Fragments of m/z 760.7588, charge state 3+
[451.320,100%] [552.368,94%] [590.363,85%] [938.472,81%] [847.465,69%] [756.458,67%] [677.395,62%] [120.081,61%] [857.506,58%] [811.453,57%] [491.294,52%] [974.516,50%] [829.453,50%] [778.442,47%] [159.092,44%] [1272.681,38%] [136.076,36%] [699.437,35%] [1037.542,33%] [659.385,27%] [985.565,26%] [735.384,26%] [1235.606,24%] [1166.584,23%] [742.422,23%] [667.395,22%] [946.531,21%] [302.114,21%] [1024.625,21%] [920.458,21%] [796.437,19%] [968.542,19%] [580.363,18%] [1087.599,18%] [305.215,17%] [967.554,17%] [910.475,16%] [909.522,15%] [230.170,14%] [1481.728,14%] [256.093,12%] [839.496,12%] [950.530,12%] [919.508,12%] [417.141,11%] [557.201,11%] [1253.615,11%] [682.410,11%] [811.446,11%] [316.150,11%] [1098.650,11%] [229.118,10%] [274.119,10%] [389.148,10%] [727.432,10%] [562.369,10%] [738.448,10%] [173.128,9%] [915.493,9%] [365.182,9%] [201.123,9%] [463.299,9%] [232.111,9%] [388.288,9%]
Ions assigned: 451.32 y1; 580.36 y2; 667.40 y3; 796.44 y4; 909.52 y5; 682.41 b3; 811.45 b4; 974.52 b5; 1087.60 b6; 1272.68 b8; 847.47 y12-H2O++; 136.08 immonium Y; 305.22 tag ion
Ranked matches:
* (tmtpro)-TYIEYLNAVIESEK(tmtpro) - 0.99
PTMs: a TMTpro tag on the N-terminus and a TMTpro tag on K14
Calculated monoisotopic mass: 2279.2546 Da
Intensity explained: 26%
Cleavages seen: 10 of 13
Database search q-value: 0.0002
Observed mass: 2279.255 Da

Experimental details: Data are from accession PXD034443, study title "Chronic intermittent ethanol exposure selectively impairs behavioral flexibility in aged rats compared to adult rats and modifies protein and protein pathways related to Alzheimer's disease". Biological source: Rattus norvegicus. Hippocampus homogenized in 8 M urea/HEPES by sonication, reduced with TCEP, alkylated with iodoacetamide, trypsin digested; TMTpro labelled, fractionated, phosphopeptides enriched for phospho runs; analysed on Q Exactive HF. Sample conditions: material: hippocampus; time: young adult (8 weeks old at start); tmt mix: ethanol gavage and water gavage rats; fraction: 7. The sample was digested using trypsin. Run on Q Exactive HF.